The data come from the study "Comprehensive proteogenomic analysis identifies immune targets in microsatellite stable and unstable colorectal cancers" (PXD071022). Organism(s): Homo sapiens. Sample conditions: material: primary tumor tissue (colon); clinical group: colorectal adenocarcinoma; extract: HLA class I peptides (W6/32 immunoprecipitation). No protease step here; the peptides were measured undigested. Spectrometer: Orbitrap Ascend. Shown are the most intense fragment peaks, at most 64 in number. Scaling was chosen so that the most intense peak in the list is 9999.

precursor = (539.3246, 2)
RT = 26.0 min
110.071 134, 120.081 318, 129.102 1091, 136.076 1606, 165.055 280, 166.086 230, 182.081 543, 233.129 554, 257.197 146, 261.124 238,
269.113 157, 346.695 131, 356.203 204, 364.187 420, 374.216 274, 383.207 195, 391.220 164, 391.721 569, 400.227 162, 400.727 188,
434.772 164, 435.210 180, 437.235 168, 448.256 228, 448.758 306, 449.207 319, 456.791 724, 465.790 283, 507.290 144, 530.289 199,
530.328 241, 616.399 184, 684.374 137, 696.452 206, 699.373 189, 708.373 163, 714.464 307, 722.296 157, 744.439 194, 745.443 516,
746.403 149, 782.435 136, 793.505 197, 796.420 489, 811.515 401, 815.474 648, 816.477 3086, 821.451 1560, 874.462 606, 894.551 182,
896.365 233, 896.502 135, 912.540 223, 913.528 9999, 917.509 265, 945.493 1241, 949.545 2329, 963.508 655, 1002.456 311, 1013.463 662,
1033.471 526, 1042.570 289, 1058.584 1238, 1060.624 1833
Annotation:
120.08 imm F
166.09 y1
257.20 b2
364.19 y3
696.45 b6-H2O
708.37 y6
714.46 b6
793.51 b7-H2O
811.52 b7
821.45 y7
894.55 b8-H2O
949.55 y8
Proposed sequence: KKIRTSPTF 0.99
Modifications: none | Formula: C49H84N14O13 | Calculated monoisotopic mass: 1076.6342 Da | Precursor mass error: +0.4 ppm | Backbone bonds with an ion: 6 of 8 | From protein: Large ribosomal subunit protein uL23 (RPL23A, P62750) | Position in protein: 38-46 | Taxon: Homo sapiens | Residues whose order the peaks leave open: R4-S6